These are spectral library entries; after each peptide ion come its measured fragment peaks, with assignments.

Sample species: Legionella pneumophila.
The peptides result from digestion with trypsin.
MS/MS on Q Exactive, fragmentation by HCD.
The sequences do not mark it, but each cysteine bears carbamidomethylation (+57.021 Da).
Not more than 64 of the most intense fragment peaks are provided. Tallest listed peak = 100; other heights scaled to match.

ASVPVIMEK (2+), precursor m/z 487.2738
102.06 2 Imm-E
110.07 1
113.07 1
120.08 3
129.10 8 y1-H2O
130.09 4 y1-NH3
131.08 7 a2
141.07 7 b2-H2O
147.11 11 y1
155.08 3
155.12 1
159.08 17 b2
159.11 3
169.13 19 int(VP-CO)
173.09 3
175.12 3
183.08 3
183.11 4
195.11 1
197.13 29 int(VP)
200.14 15
201.12 3
212.14 1
213.91 7
213.92 6
218.15 3
228.13 5
240.13 32 b3-H2O
245.13 3 int(IM)
258.14 6 b3
261.09 3 int(ME)
276.16 7 y2
302.37 9
303.18 4
310.21 23 int(PVI)
312.12 1
328.17 1
331.23 1
358.70 18 y6^2+
365.25 1
374.17 4 int(IME)
407.20 22 y3
413.26 3
415.18 1
416.26 5
430.30 3
441.25 11 int(PVIM)
457.21 2
478.20 2
520.28 32 y4
529.35 4
530.35 5
542.30 4
570.30 11 int(PVIME)
588.31 1
619.35 15 y5
630.38 2
643.43 1
698.39 1 b7
716.40 100 y6
745.41 8
772.48 2
815.47 7 y7
902.50 1 y8
ID confidence: secure

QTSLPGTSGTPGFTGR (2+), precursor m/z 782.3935
101.07 5 a1
126.06 4
155.08 3 int(PG)
172.11 3
173.13 2
185.09 3
202.12 3 a2
212.10 7 b2-H2O
213.09 3 b2-NH3
226.12 4
229.15 15
230.11 29 b2
242.11 5
256.13 3 int(PGT)
263.14 3
281.12 6
299.14 19 b3-H2O
300.19 3
302.36 11
302.37 3
313.19 2
316.16 3 y3-NH3
317.15 10 b3
328.17 3
333.19 2 y3
342.18 6
352.16 8
356.22 3
366.21 2
367.20 3
370.17 47
382.21 4
384.22 6
385.21 4
394.21 10
400.22 3
402.23 3 a4
412.22 20 b4-H2O
430.23 5 b4
441.21 3
455.26 2
483.22 4
483.26 8
487.22 4
518.27 5
526.30 15
536.28 18
554.29 46
558.78 4 y12-H2O^2+
567.78 12 y12^2+
580.31 3
598.32 96
634.33 15 y6
669.36 2
773.39 10 p-H2O^2+
792.40 8 y8
879.43 10 y9
980.48 4 y10
1037.50 9 y11
1090.53 2
1116.54 7 y12-H2O
1134.56 100 y12
1247.64 4 y13
1334.67 8 y14
ID confidence: secure

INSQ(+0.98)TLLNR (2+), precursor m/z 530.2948
101.07 8
102.06 6
110.07 26
120.08 17
129.10 18
136.08 6
143.12 8
147.11 6
166.09 14
171.11 10
175.12 21 y1
183.11 17
185.09 6
185.16 100
187.14 14
199.11 7
200.14 11 a2
201.12 21
202.08 6
211.11 17 b2-NH3
213.09 7
213.16 72
214.68 6
215.14 14
228.13 33 b2
229.12 16
235.12 7
239.11 6
267.11 7
283.07 12
284.07 16
284.20 6
285.20 7
289.16 10 y2
294.18 6
302.36 7
314.21 13
340.20 6
373.70 16
399.19 7
402.25 23 y3
424.22 7
505.28 8
515.33 18 y4
561.29 6
562.30 16
581.30 14
616.38 52 y5
617.34 18
649.33 15
682.35 10
730.42 6
745.42 20 y6
746.38 58
792.37 11
803.41 7
814.44 8 y7-H2O
831.47 23
832.45 94 y7
847.43 50
921.41 8
929.47 11 y8-NH3
946.50 42 y8
960.51 8
ID confidence: secure

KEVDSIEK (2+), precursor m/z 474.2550
101.11 3 a1
102.06 10 Imm-E
109.07 2
111.04 2
111.08 2
112.08 2
113.06 4
115.08 2
123.08 8
129.10 100 y1-H2O
130.09 29 y1-NH3
133.04 3
136.08 7
139.08 2
147.11 40 y1
169.09 3
171.11 5
173.13 2 int(SI-CO)
175.09 2
175.12 9
199.18 7
201.12 6 int(SI)
212.66 24
212.67 9
213.12 10
215.08 2
223.11 2
227.18 6
230.15 6 a2
232.11 16
234.14 3
240.13 19 b2-H2O
241.12 8 b2-NH3
248.16 28
257.16 5
258.14 21 b2
260.11 2
276.16 18 y2
301.19 13
302.36 24
339.20 2 b3-H2O
357.21 3 b3
389.24 5 y3
413.17 5
431.18 2 int(EVDS)
455.21 5 b4-NH3
465.74 23 p-NH3^2+
472.24 6 b4
476.27 15 y4
526.25 3
540.29 3
559.27 6 b5
591.30 10 y5
637.32 2
644.36 2 a6
654.35 3 b6-H2O
661.32 3
672.36 6 b6
689.36 11
690.37 36 y6
776.34 3
801.40 12 b7
819.41 54 y7
833.36 7
ID confidence: secure

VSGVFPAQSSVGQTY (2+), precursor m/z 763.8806
101.07 13 Imm-Q
120.08 34 Imm-F
129.10 22
136.08 41 Imm-Y
159.11 10 a2
165.05 13
169.10 10 b2-H2O
182.08 72 y1
186.09 21 int(GQ)
187.11 21 b2
197.13 8
199.11 10
199.18 10
201.12 8
214.60 26
216.13 8 a3
226.12 28 b3-H2O
228.13 9
229.12 10
237.12 8
239.10 17
244.13 72 b3
245.08 14
247.14 9 int(VF)
265.12 14 y2-H2O
270.11 9
283.13 100 y2
287.14 15 int(AQS)
297.16 39 int(PAQ)
298.18 17
302.10 8
302.36 17
315.20 66 a4
343.20 36 b4
346.18 14
363.20 17
366.18 8
367.16 10
373.19 17
384.19 21 int(PAQS)
391.20 50 int(SGVF)
393.18 9 y3-H2O
433.17 13
445.24 19
450.20 14 y4-H2O
453.21 12
462.27 35 a5
471.22 9 int(PAQSS)
472.26 8 b5-H2O
490.27 29 b5
552.28 28
570.29 20 int(PAQSSV)
644.34 10
713.33 13
755.37 19 p-NH3^2+
786.42 8 b8
826.41 19
856.42 18 b9-NH3
886.50 10
939.50 12
942.47 9 b10-H2O
1019.48 19 y10-H2O
1037.49 25 y10
1059.54 9 b11
ID confidence: secure